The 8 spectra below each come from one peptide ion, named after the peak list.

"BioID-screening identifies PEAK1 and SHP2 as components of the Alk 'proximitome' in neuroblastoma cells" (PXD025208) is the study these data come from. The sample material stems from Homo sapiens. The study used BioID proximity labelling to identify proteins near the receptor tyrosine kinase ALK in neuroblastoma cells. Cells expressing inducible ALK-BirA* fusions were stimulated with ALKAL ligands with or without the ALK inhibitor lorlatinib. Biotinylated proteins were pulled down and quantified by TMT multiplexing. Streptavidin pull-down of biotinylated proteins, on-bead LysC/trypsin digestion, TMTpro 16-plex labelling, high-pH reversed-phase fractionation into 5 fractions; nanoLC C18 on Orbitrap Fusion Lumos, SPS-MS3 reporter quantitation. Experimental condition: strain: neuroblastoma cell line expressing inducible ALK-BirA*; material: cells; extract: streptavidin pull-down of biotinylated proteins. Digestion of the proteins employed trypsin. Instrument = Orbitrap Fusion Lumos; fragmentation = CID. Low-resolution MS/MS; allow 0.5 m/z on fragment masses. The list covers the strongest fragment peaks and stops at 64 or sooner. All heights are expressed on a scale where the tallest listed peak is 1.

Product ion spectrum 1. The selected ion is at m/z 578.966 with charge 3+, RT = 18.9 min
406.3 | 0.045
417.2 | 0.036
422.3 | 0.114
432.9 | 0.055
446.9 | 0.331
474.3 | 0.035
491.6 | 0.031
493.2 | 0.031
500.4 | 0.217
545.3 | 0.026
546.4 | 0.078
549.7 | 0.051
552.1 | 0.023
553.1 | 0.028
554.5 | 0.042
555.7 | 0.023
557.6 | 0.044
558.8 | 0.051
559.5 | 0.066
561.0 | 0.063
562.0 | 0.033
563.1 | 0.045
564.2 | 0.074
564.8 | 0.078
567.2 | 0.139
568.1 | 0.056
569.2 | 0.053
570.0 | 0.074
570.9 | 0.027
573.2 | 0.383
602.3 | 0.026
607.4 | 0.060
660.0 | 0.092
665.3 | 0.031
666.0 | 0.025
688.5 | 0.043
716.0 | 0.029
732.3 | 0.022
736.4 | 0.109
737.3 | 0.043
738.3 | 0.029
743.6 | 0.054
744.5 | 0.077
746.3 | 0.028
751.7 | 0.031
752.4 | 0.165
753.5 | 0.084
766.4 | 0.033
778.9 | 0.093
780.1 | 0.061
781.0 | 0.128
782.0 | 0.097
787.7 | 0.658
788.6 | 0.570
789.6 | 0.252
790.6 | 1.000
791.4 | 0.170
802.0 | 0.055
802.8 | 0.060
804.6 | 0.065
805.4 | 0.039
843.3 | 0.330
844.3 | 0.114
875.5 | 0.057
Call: [+304.2071]-TSNERPGSGQGQGR
Reliability: 0.99
Modifications: a TMTpro tag on the N-terminus
Molecular formula: C62[13C]7H116N24[15N]2O26
Calculated mass: 1733.8730 Da
Explained peaks: b1 406.3, y4 417.2, y9^2+ 422.3, b5^2+ 446.9, y10^2+ 500.4, y5 545.3, b8^2+ 567.2, parent-H2O^3+ 573.2, y6 602.3, b3 607.4, b10^2+ 660.0, b4 736.4, b4 iso1 737.3, y8 746.3, b12^2+ 752.4, b13^2+ 781.0, y9 843.3, y9 iso1 844.3

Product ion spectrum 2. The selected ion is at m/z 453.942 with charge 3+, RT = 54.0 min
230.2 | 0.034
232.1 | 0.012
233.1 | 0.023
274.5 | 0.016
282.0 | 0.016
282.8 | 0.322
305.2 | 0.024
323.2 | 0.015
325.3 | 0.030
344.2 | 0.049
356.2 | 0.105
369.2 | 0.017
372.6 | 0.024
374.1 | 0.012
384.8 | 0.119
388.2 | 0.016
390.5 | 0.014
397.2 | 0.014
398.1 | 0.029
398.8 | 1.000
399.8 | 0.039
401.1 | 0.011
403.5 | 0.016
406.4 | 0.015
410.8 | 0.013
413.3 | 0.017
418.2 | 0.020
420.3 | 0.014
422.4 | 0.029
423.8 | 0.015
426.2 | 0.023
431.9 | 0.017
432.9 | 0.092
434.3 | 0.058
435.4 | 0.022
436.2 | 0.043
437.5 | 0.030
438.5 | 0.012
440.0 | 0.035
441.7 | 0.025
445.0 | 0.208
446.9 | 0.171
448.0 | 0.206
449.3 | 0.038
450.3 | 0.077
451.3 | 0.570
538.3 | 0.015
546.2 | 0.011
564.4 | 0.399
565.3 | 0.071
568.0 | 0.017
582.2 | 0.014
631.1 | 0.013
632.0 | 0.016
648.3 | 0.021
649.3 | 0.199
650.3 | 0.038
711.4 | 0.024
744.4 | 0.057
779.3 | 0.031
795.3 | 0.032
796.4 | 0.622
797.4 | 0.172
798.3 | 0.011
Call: [+304.2071]-GTGEFIK[+304.2071]
Reliability: 0.95
Modifications: a TMTpro tag on the N-terminus and a TMTpro tag on K7
Molecular formula: C50[13C]14H104N10[15N]4O17
Calculated mass: 1358.8055 Da
Explained peaks: y2^2+ 282.8, b4^2+ 325.3, y3^2+ 356.2, b5^2+ 398.8, y1-NH3 434.3, parent-H2O^3+ 448.0, y5^2+ 449.3, y1 451.3, y2 564.4, y2 iso1 565.3, b4 649.3, b4 iso1 650.3, y3 711.4, b5 796.4, b5 iso1 797.4

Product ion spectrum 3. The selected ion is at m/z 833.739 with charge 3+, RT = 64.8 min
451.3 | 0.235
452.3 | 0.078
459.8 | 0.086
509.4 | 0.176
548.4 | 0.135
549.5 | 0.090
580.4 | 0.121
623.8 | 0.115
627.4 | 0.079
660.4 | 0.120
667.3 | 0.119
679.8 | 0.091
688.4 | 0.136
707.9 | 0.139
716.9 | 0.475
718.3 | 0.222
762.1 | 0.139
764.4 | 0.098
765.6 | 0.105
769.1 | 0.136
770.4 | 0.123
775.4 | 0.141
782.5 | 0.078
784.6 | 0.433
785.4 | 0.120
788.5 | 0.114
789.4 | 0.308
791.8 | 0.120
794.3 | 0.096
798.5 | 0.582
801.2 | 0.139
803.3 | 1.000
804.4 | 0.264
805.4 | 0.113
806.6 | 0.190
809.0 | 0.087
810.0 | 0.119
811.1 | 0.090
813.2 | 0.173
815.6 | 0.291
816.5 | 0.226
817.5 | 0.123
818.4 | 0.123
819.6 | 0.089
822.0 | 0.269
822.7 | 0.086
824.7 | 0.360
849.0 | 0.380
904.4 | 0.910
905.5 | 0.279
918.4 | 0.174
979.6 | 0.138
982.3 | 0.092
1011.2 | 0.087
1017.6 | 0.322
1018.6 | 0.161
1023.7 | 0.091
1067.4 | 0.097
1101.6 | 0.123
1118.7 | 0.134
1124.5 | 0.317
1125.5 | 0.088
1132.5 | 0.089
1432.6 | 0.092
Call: [+304.2071]-GANLEEVNDEGYTPLM[+15.9949]EAAR
Reliability: 0.90
Modifications: a TMTpro tag on the N-terminus and oxidation on M16
Molecular formula: C99[13C]7H168N26[15N]2O39S
Calculated mass: 2498.1920 Da
Explained peaks: y11^2+ 627.4, b4 660.4, b10^2+ 688.4, b11-H2O^2+ 707.9, b11^2+ 716.9, y14-H2O^2+ 782.5, b5 789.4, y14^2+ 791.8, b12^2+ 798.5, y7 803.3, y7 iso1 804.4, b13^2+ 849.0, y8 904.4, y8 iso1 905.5, b6 918.4, b7 1017.6, b7 iso1 1018.6, y9 1067.4, b18-H2O^2+ 1118.7, y10 1124.5, y10 iso1 1125.5, b11 1432.6

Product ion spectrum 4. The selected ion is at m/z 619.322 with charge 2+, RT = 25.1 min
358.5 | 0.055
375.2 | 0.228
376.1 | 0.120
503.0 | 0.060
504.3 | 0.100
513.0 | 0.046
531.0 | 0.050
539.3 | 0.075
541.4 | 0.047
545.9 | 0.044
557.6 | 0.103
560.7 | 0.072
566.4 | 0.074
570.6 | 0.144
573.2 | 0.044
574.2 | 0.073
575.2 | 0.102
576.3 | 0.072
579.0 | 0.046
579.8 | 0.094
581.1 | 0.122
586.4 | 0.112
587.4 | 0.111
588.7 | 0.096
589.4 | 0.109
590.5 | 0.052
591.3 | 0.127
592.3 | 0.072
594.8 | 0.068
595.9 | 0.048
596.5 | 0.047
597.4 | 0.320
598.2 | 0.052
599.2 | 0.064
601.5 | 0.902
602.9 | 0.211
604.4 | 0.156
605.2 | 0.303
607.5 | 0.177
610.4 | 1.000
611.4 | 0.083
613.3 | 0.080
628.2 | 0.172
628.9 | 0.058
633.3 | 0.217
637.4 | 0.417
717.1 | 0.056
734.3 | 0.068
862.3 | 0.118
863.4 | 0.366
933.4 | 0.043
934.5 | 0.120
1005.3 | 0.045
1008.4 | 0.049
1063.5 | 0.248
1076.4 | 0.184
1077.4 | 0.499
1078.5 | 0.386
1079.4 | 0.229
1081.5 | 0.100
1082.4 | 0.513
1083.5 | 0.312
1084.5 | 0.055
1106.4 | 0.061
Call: [+304.2071]-AQETEAER
Reliability: 0.99
Modifications: a TMTpro tag on the N-terminus
Molecular formula: C44[13C]7H85N13[15N]2O20
Calculated mass: 1236.6271 Da
Explained peaks: y3 375.2, b2 504.3, y5 605.2, parent-H2O^2+ 610.4, b3 633.3, y7 862.3, b5 863.4, b6 934.5, b7 1063.5

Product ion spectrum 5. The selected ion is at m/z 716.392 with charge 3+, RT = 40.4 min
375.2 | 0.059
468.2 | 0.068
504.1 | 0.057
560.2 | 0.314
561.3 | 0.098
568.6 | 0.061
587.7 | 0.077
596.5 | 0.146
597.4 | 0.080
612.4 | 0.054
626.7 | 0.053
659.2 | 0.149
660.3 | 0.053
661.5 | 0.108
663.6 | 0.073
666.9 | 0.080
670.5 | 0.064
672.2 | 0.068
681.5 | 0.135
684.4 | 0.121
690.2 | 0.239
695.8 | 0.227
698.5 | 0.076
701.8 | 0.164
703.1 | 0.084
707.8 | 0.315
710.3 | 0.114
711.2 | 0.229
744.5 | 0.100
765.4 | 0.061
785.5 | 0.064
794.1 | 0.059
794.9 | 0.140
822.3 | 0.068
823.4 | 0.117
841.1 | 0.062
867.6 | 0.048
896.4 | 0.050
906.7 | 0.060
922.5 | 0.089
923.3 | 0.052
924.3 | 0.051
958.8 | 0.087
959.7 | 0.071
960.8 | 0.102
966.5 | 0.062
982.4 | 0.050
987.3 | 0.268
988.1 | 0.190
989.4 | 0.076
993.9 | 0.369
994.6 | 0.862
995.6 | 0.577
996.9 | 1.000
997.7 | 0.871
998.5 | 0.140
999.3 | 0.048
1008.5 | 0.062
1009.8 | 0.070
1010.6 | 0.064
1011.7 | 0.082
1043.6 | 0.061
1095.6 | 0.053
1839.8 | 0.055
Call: [+304.2071]-YQLQSQEETK[+304.2071]ER
Reliability: 0.90
Modifications: a TMTpro tag on the N-terminus and a TMTpro tag on K10
Molecular formula: C80[13C]14H153N21[15N]4O31
Calculated mass: 2146.1515 Da
Explained peaks: b1 468.2, b2 596.5, y7^2+ 612.4, a3 681.5, b10^2+ 922.5, y5 966.5, b11^2+ 987.3, y6 1095.6

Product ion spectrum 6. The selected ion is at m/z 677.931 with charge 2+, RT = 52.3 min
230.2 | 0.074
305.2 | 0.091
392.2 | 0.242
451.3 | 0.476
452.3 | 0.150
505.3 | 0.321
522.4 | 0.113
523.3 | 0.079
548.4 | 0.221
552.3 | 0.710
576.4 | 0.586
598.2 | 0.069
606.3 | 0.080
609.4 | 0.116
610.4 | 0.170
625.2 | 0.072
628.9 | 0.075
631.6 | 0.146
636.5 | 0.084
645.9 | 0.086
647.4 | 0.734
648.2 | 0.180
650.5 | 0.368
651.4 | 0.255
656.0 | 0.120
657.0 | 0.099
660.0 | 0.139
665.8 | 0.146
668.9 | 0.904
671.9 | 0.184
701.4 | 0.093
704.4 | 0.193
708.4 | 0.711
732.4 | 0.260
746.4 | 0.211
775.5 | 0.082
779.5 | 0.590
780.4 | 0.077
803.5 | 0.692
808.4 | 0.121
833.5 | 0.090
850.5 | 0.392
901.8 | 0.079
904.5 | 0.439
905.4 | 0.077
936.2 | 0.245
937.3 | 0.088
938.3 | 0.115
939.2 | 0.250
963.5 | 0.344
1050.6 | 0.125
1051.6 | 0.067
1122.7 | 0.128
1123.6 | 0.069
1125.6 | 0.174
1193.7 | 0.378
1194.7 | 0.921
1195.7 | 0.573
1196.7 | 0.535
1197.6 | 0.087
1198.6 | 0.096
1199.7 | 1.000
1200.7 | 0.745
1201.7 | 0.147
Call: [+304.2071]-SLAAGVTK[+304.2071]
Reliability: 0.99
Modifications: a TMTpro tag on the N-terminus and a TMTpro tag on K8
Molecular formula: C48[13C]14H109N11[15N]4O17
Calculated mass: 1353.8477 Da
Explained peaks: b1 392.2, y1 451.3, y1 iso1 452.3, b2 505.3, a3 548.4, y2 552.3, b3 576.4, b4 647.4, y3 651.4, parent-H2O^2+ 668.9, b5 704.4, y4 708.4, a6 775.5, y5 779.5, y5 iso1 780.4, b6 803.5, y6-NH3 833.5, y6 850.5, b7 904.5, b7 iso1 905.4, y7 963.5

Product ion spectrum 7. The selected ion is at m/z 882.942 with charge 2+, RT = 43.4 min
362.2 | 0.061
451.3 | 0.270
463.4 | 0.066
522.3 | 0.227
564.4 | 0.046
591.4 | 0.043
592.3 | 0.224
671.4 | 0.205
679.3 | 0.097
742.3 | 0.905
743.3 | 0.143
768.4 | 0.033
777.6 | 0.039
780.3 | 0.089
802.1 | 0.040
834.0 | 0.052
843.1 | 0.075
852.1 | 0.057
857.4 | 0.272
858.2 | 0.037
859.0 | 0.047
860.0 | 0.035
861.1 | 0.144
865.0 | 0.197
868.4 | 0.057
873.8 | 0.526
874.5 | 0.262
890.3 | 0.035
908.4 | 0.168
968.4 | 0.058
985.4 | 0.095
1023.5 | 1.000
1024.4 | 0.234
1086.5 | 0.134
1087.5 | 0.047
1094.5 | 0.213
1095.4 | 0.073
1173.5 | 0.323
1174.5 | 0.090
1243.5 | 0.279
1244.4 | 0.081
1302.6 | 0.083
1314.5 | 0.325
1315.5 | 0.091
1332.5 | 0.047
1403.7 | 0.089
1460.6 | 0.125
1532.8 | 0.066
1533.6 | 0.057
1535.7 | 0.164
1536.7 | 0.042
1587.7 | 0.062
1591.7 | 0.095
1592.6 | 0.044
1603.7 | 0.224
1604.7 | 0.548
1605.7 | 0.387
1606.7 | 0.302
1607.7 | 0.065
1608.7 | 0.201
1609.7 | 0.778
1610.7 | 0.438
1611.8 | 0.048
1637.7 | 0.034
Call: [+304.2071]-GTESTQDAC[+45.9877]AK[+304.2071]
Reliability: 0.99
Modifications: a TMTpro tag on the N-terminus, methylthio (MMTS) blocking on C9 and a TMTpro tag on K11
Molecular formula: C59[13C]14H123N15[15N]4O26S2
Calculated mass: 1763.8679 Da
Explained peaks: b1 362.2, y1 451.3, b2 463.4, y2 522.3, a3 564.4, b3 592.3, y3 671.4, b4 679.3, y4 742.3, y4 iso1 743.3, b5 780.3, y5 857.4, y5 iso1 858.2, parent-H2O^2+ 873.8, b6-H2O 890.3, b6 908.4, y6-NH3 968.4, y6 985.4, b7 1023.5, b7 iso1 1024.4, y7 1086.5, y7 iso1 1087.5, b8 1094.5, b8 iso1 1095.4, y8 1173.5, y8 iso1 1174.5, b9 1243.5, b9 iso1 1244.4, y9 1302.6, b10 1314.5, b10 iso1 1315.5, y10 1403.7

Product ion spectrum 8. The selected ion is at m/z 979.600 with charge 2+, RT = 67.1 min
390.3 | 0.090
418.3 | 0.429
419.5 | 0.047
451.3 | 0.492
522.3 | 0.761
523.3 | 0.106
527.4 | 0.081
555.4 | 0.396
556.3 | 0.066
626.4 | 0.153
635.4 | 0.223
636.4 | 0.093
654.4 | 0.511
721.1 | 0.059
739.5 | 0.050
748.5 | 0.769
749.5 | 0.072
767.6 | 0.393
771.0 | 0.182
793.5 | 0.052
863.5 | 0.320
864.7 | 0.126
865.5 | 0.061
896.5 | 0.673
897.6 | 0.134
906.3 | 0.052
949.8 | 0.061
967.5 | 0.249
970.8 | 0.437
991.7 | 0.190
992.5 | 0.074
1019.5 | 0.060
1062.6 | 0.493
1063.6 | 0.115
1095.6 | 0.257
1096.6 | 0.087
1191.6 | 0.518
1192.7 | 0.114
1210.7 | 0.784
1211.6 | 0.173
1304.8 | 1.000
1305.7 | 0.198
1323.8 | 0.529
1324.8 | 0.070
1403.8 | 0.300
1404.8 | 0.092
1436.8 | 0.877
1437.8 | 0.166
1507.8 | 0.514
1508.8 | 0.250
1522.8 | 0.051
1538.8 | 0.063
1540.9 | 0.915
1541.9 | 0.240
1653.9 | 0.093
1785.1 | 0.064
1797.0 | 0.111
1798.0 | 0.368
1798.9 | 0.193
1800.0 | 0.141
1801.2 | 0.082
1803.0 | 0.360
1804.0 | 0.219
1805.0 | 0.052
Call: [+304.2071]-IHVLEAQDLIAK[+304.2071]
Reliability: 0.99
Modifications: a TMTpro tag on the N-terminus and a TMTpro tag on K12
Molecular formula: C77[13C]14H154N18[15N]4O24
Calculated mass: 1957.1857 Da
Explained peaks: a1 390.3, b1 418.3, y1 451.3, y2 522.3, y2 iso1 523.3, a2 527.4, b2 555.4, b2 iso1 556.3, a3 626.4, y3 635.4, b3 654.4, a4 739.5, y4 748.5, b4 767.6, y11^2+ 771.0, y5 863.5, y5 iso1 864.7, b5 896.5, b5 iso1 897.6, b6 967.5, parent-H2O^2+ 970.8, y6 991.7, y6 iso1 992.5, y7 1062.6, y7 iso1 1063.6, b7 1095.6, b7 iso1 1096.6, y8 1191.6, b8 1210.7, b8 iso1 1211.6, y9 1304.8, b9 1323.8, b9 iso1 1324.8, y10 1403.8, y10 iso1 1404.8, b10 1436.8, b10 iso1 1437.8, b11 1507.8, b11 iso1 1508.8, y11-H2O 1522.8, y11 1540.9, y11 iso1 1541.9